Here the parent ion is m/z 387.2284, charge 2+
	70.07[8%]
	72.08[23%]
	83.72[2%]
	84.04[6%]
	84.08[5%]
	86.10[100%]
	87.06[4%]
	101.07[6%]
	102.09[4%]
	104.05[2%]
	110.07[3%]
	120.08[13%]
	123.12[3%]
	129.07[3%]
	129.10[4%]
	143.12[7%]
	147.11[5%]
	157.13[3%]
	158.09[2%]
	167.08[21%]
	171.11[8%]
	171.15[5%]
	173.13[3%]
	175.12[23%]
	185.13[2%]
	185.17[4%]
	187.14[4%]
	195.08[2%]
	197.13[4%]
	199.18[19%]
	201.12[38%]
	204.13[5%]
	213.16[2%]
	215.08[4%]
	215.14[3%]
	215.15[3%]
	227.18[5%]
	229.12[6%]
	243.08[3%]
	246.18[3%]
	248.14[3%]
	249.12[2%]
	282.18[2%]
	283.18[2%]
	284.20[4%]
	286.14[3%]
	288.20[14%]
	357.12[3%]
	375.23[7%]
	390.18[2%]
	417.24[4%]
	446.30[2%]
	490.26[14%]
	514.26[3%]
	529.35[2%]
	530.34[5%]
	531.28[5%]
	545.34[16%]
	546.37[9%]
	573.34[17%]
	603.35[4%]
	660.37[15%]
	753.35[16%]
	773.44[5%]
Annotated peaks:
| m/z | ion |
|---|---|
| 86.10 | Imm-L/I |
| 201.12 | a2 |
| 72.08 | Imm-V |
| 175.12 | y1 |
| 545.34 | y5 |
| 660.37 | y6 |
| 288.20 | y2 |
| 171.11 | internal VA |
| 375.23 | y3 |
| 143.12 | internal VA-CO |
| 229.12 | b2 |
| 286.14 | internal DVA |
| 158.09 | y1-NH3 |
Putative peptide: IDVASLR [45%]; else IDGSIIR [15%]; else IDGSLLR [15%]

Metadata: Taxon: Arabidopsis thaliana. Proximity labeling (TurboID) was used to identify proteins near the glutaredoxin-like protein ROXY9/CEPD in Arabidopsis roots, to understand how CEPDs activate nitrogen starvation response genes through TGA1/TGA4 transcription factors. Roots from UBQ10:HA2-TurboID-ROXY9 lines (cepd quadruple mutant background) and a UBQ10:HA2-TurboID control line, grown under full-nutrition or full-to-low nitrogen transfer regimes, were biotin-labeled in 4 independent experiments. Proteins were cut into peptides with trypsin. Mass spectrometer: Q Exactive HF. Fragment m/z values are singly charged equivalents where a charge could be assigned, and as recorded otherwise.